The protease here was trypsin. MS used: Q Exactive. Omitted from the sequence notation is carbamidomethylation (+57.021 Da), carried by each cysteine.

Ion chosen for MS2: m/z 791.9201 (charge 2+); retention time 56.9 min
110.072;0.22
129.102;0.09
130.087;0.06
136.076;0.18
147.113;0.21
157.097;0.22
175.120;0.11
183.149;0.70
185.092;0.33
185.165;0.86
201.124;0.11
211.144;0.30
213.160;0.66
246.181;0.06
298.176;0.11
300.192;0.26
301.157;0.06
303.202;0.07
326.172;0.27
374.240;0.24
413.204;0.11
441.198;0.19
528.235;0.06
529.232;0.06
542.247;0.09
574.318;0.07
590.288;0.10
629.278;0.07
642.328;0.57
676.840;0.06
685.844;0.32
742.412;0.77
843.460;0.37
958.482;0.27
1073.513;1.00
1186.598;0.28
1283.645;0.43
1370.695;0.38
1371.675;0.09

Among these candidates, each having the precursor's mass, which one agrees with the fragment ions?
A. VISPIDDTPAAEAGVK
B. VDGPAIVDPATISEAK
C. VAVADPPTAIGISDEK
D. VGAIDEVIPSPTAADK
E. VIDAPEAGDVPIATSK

Answer A: VISPIDDTPAAEAGVK.

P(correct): 0.99
Assigned peaks: 1073.513 (y11), 185.165 (a2), 742.412 (y8), 183.149 (internal PI-CO), 213.160 (b2), 642.328 (y13^2+), 1283.645 (y13), 1370.695 (y14), 843.460 (y9), 185.092 (internal SP), 685.844 (y14^2+), 211.144 (internal PI), 1186.598 (y12), 326.172 (internal PID), 958.482 (y10), 300.192 (b3), 374.240 (y4), 157.097 (internal GV), 147.113 (y1), 441.198 (internal PIDD), 201.124 (internal IS), 413.204 (internal SPID), 298.176 (internal ISP), 542.247 (internal PIDDT), 129.102 (y1-H2O), 574.318 (y6), 303.202 (y3), 676.840 (y14-H2O^2+), 246.181 (y2), 130.087 (y1-NH3)